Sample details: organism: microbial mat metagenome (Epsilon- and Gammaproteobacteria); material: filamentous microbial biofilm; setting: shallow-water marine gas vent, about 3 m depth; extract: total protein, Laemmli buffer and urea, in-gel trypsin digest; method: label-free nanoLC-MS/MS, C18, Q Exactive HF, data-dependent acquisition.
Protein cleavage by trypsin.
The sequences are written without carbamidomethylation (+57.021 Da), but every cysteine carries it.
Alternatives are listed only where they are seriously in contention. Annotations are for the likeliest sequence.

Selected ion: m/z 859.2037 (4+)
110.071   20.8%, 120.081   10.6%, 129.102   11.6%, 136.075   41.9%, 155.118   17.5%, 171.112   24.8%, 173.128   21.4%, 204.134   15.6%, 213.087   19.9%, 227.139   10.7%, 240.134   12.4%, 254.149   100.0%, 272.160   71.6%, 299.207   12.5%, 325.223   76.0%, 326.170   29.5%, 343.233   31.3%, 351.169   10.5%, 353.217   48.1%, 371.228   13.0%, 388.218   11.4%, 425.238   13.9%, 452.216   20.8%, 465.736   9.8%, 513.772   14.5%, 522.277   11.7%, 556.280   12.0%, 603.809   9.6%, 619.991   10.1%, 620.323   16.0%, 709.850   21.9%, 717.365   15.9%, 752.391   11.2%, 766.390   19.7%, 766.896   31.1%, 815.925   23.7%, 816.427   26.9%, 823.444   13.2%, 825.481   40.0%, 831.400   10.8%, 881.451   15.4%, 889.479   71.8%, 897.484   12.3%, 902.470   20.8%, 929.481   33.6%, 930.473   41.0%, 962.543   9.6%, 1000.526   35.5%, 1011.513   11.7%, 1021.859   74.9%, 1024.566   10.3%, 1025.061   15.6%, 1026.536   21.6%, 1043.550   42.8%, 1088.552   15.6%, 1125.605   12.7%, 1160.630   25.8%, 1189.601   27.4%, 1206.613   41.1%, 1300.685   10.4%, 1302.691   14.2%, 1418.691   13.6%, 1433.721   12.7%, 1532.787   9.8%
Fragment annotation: no ion series assigned
Peptide call: no reliable match